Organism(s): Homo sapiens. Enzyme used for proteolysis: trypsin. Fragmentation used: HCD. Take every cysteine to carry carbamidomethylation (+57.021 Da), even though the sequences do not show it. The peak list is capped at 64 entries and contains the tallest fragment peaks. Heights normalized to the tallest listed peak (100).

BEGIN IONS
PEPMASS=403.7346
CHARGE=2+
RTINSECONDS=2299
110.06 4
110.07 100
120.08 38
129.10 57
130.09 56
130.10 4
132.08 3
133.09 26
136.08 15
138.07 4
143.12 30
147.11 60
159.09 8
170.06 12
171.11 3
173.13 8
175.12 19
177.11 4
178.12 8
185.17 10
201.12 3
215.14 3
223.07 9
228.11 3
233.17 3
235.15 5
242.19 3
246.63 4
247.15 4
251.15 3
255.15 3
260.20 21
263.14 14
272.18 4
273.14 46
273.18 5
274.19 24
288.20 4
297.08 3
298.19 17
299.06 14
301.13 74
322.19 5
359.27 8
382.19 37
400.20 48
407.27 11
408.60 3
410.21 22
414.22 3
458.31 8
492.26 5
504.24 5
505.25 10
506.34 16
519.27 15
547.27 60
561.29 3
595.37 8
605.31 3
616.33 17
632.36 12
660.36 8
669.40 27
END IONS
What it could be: {"HYVFLK": "98%"}
Mods: none
Formula: C41H59N9O8
Calculated monoisotopic mass: 805.4487 Da
Mass error: +7.4 ppm
Matched intensity: 70%
Cleavages seen: 5 of 5
Neutral mass: 805.455 Da
Stretches of unproven order: none
Matched peaks: 110.07 -> imm(H); 120.08 -> imm(F); 129.10 -> y1-H2O+; 130.09 -> y1-NH3+; 136.08 -> imm(Y); 147.11 -> y1+; 235.15 -> internal YV-CO; 242.19 -> y2-H2O+; 247.15 -> internal VF; 260.20 -> y2+; 263.14 -> internal YV; 273.14 -> a2+; 301.13 -> b2+; 382.19 -> b3-H2O+; 400.20 -> b3+; 407.27 -> y3+; 410.21 -> internal YVF; 506.34 -> y4+; 519.27 -> a4+; 547.27 -> b4+; 632.36 -> a5+; 660.36 -> b5+; 669.40 -> y5+